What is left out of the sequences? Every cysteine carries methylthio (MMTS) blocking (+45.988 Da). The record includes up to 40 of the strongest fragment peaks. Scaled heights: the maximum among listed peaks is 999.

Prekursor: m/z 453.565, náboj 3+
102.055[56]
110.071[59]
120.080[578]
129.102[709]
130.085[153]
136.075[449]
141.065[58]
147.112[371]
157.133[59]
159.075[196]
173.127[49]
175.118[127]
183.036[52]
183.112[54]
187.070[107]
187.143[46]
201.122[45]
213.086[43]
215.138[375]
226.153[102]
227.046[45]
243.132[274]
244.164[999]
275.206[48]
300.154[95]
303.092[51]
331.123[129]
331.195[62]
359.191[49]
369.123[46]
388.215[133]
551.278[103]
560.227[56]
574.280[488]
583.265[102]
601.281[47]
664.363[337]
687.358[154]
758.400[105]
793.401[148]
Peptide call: DAIETAAISQDPK
Match probability: 99%
Calculated monoisotopic mass: 1357.6725 Da; Explained intensity: 66%; Cleavages seen: 8 of 12; From protein: Clathrin heavy chain (CHC1, P22137); Residues: 1542-1554; Species: Saccharomyces cerevisiae
Fragment assignments:
y1 147.112
y2 244.164
y3 359.191
y5 574.280
y6 687.358
y7 758.400
b2 187.070
b3 300.154
b6 601.281
y1-18 129.102
y1-17 130.085
y2-18 226.153
b6-18 583.265
a2 159.075
int. IS-28 173.127
int. IS-18 183.112
int. IS 201.122
int. DP 213.086
int. IE-28 215.138
int. IE 243.132
int. SQD 331.123
imm. E 102.055

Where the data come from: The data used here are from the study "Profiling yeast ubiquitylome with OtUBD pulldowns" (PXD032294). Source organism: Saccharomyces cerevisiae. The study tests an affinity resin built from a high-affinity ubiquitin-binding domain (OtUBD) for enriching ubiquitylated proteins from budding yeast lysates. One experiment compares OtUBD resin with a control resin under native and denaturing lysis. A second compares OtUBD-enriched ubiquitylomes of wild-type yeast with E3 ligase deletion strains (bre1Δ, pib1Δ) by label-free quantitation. Sample conditions: material: whole cell lysate, affinity pulldown eluate; medium: YPD; time: mid-exponential phase. The digest was prepared with trypsin. Measurements were performed with Q Exactive as the instrument.